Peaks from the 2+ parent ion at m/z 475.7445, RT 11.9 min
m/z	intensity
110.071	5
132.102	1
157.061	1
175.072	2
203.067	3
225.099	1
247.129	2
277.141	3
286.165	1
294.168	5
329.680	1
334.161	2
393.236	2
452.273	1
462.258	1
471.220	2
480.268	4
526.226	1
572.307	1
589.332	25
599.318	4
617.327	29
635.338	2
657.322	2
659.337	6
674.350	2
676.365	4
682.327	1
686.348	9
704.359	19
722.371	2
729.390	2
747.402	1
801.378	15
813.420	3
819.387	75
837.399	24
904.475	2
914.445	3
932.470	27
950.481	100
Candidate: HRVSHSDL (prob. 99%)
PTMs: none
Elemental formula: C39H63N15O13
Mass error: +1.5 ppm
Share of listed intensity explained: 81%
Cleavages seen: 7 of 7
Observed mass: 949.474 Da
Order taken from the database: none
Fragment assignments: 110.07 [Imm-H], 132.10 [y1], 175.07 [internal-SD-CO], 203.07 [internal-SD], 225.10 [internal-SH], 247.13 [y2], 277.14 [b2-NH3], 294.17 [b2], 334.16 [y3], 393.24 [b3], 452.27 [a4], 462.26 [b4-H2O], 471.22 [y4], 480.27 [b4], 589.33 [a5], 599.32 [b5-H2O], 617.33 [b5], 657.32 [y6], 676.37 [a6], 686.35 [b6-H2O], 704.36 [b6], 801.38 [b7-H2O], 813.42 [y7], 819.39 [b7], 950.48 [p]

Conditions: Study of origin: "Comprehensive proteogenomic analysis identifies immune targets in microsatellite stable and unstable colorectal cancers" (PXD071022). Taxon: Homo sapiens. The sample: material: primary tumor tissue (colon); clinical group: colorectal adenocarcinoma; extract: HLA class I peptides (W6/32 immunoprecipitation). A protease was not used on the sample before the peptides were measured. Instrument of acquisition: Orbitrap Ascend.